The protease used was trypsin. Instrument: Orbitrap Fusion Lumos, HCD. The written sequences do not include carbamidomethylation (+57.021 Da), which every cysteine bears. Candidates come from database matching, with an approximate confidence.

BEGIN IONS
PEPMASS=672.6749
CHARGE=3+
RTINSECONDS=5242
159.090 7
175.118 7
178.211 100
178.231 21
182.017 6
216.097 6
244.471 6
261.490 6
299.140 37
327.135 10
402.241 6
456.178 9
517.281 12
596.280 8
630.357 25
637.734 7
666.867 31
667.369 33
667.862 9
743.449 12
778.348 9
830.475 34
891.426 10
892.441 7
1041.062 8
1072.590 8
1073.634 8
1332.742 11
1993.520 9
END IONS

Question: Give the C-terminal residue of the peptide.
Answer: Arginine, R.

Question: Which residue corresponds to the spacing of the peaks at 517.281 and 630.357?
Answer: Between the peaks lies a gap of 113.076, matching leucine or isoleucine (L/I), for which the residue mass is 113.084.

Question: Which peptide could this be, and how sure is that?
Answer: YYELDPYK(gg)SLLDNLR - 99%

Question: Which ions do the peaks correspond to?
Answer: 175.12 is y1+, 299.14 is a2+, 327.14 is b2+, 402.24 is y3+, 456.18 is b3+, 517.28 is y4+, 630.36 is y5+, 666.87 is y10++, 667.37 is y10++ M+1, 743.45 is y6+, 830.48 is y7+, 1072.59 is y8+, 1332.74 is y10+

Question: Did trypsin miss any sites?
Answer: None.